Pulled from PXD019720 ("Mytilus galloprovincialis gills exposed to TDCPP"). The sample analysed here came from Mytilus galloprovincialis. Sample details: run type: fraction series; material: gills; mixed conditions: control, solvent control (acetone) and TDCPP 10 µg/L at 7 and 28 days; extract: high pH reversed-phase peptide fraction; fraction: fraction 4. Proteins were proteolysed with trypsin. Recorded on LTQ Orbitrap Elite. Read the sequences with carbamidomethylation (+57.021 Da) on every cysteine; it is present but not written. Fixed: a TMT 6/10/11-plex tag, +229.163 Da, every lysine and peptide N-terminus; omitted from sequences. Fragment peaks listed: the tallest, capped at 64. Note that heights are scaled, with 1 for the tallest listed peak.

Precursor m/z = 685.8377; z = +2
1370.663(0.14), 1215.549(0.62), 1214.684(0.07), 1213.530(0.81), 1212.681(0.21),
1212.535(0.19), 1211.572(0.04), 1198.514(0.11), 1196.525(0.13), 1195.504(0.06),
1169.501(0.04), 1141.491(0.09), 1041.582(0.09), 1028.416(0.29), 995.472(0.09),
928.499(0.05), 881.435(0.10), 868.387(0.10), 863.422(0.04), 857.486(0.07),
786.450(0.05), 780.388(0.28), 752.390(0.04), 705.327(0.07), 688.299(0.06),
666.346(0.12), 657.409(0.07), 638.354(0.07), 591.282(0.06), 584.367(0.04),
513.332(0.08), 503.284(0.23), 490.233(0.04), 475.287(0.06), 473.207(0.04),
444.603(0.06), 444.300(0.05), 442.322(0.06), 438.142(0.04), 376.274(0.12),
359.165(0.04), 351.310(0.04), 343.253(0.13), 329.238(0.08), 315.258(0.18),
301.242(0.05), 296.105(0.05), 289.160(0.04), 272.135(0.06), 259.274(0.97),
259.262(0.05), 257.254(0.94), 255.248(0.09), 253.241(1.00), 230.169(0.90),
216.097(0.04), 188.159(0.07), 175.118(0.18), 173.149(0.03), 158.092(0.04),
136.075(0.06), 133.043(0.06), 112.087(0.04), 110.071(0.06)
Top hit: LCYNTNSNR (confidence 99%)
Elemental formula: C53[13C]4H92N17[15N]O19S
Share of listed intensity explained: 35%
Backbone bonds with an ion: 8 of 8
Observed mass: 1369.661 Da
Annotated peaks:
1370.663(0.14) (p), 1215.549(0.62) (?), 1214.684(0.07) (?), 1213.530(0.81) (?), 1212.681(0.21) (?),
1212.535(0.19) (?), 1211.572(0.04) (?), 1198.514(0.11) (?), 1196.525(0.13) (?), 1195.504(0.06) (?),
1169.501(0.04) (?), 1141.491(0.09) (?), 1041.582(0.09) (?), 1028.416(0.29) (y8), 995.472(0.09) (b6),
928.499(0.05) (?), 881.435(0.10) (b5), 868.387(0.10) (y7), 863.422(0.04) (b5-H2O), 857.486(0.07) (?),
786.450(0.05) (?), 780.388(0.28) (b4), 752.390(0.04) (a4), 705.327(0.07) (y6), 688.299(0.06) (y6-NH3),
666.346(0.12) (b3), 657.409(0.07) (?), 638.354(0.07) (a3), 591.282(0.06) (y5), 584.367(0.04) (?),
513.332(0.08) (?), 503.284(0.23) (b2), 490.233(0.04) (y4), 475.287(0.06) (a2), 473.207(0.04) (y4-NH3),
444.603(0.06) (?), 444.300(0.05) (?), 442.322(0.06) (?), 438.142(0.04) (internal CYN), 376.274(0.12) (?),
359.165(0.04) (y3-NH3), 351.310(0.04) (?), 343.253(0.13) (b1), 329.238(0.08) (?), 315.258(0.18) (a1),
301.242(0.05) (?), 296.105(0.05) (?), 289.160(0.04) (y2), 272.135(0.06) (y2-NH3), 259.274(0.97) (?),
259.262(0.05) (?), 257.254(0.94) (?), 255.248(0.09) (?), 253.241(1.00) (?), 230.169(0.90) (whole tag),
216.097(0.04) (?), 188.159(0.07) (?), 175.118(0.18) (y1), 173.149(0.03) (?), 158.092(0.04) (y1-NH3),
136.075(0.06) (Y immonium), 133.043(0.06) (C(cam) immonium), 112.087(0.04) (R-NH3 immonium), 110.071(0.06) (?)